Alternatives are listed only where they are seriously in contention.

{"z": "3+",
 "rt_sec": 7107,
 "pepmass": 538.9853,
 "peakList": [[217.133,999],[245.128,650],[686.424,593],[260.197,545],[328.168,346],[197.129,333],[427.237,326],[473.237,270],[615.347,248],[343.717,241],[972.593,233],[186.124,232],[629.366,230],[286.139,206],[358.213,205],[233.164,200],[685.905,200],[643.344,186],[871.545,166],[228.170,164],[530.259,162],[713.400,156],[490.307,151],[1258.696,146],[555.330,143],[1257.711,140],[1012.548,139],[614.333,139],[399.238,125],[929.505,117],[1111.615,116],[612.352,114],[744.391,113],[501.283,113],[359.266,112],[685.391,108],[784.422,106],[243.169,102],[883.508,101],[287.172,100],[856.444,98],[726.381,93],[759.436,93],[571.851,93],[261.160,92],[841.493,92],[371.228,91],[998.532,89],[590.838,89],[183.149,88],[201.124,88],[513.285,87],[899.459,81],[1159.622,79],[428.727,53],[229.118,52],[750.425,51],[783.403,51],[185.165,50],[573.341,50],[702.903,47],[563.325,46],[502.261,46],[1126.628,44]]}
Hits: {"PFLN(+0.98)GLTGKPVMVKL": "very high"}
Calculated monoisotopic mass: 1613.9215 Da | Precursor error: +7.8 ppm | Neutral mass: 1613.934 Da
Ions assigned:
m/z 186.124: internal-GK
m/z 197.129: internal-PV
m/z 201.124: internal-LN(+0.98)-CO
m/z 217.133: a2
m/z 228.170: internal-VK
m/z 229.118: internal-LN(+0.98)
m/z 233.164: internal-FL-CO
m/z 243.169: y2-NH3
m/z 245.128: b2
m/z 260.197: y2
m/z 261.160: internal-FL
m/z 286.139: internal-LN(+0.98)G
m/z 287.172: internal-TGK
m/z 328.168: internal-PVM
m/z 343.717: y6²⁺
m/z 358.213: b3
m/z 359.266: y3
m/z 427.237: internal-PVMV
m/z 473.237: b4
m/z 490.307: y4
m/z 530.259: b5
m/z 555.330: internal-PVMVK
m/z 563.325: b11²⁺
m/z 571.851: y11²⁺
m/z 615.347: a6
m/z 629.366: y12²⁺
m/z 643.344: b6
m/z 685.905: y13²⁺
m/z 686.424: y6
m/z 726.381: b7-H2O
m/z 744.391: b7
m/z 750.425: y14-H2O²⁺
m/z 759.436: y14²⁺
m/z 783.403: b8-H2O
m/z 871.545: y8
m/z 929.505: b9
m/z 972.593: y9
m/z 1257.711: y12

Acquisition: The sample is from Homo sapiens. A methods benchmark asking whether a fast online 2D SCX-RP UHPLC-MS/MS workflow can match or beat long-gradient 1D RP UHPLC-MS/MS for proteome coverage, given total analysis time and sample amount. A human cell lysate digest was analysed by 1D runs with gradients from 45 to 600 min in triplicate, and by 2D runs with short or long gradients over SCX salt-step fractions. Fragmentation method: HCD.